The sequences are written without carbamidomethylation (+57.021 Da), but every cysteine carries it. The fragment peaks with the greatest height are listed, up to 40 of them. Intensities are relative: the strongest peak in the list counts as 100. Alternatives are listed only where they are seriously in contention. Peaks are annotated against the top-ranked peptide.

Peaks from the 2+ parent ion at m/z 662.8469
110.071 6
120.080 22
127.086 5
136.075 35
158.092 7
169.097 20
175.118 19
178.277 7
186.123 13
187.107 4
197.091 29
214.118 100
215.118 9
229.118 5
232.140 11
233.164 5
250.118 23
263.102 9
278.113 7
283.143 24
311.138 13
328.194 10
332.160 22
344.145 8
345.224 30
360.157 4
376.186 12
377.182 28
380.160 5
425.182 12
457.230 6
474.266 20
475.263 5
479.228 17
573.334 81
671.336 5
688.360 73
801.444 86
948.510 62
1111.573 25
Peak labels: 120.08 is Imm-F; 136.08 is Imm-Y; 158.09 is y1-NH3; 175.12 is y1; 186.12 is a2; 197.09 is b2-NH3; 214.12 is b2; 229.12 is LD internal; 232.14 is y2; 250.12 is NY-CO internal; 278.11 is NY internal; 283.14 is YF-CO internal; 311.14 is YF internal; 328.19 is y3-NH3; 344.15 is DVE internal; 345.22 is y3; 360.16 is b3-NH3; 376.19 is FLD internal; 377.18 is b3; 425.18 is NYF internal; 457.23 is LDVE internal; 474.27 is y4; 573.33 is y5; 671.34 is y6-NH3; 688.36 is y6; 801.44 is y7; 948.51 is y8; 1111.57 is y9
Assignment: VNYFLDVELGR
Estimated confidence: 99%
Close rivals: none
Formula: C61H93N15O18
Calculated mass: 1323.6823 Da
Precursor error: -2.3 ppm
Share of listed intensity explained: 87%
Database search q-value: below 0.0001
Species: Homo sapiens
Measured neutral mass: 1323.679 Da
Order taken from the database: V1-N2

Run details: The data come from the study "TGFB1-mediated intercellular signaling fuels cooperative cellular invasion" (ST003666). organism=Homo sapiens. Recorded for this sample: material: conditioned medium; strain: follower subpopulation. Proteins were subjected to digestion with trypsin. The peptide ions were fragmented by HCD; the mass spectrometer was Thermo Orbitrap Fusion Lumos Tribrid.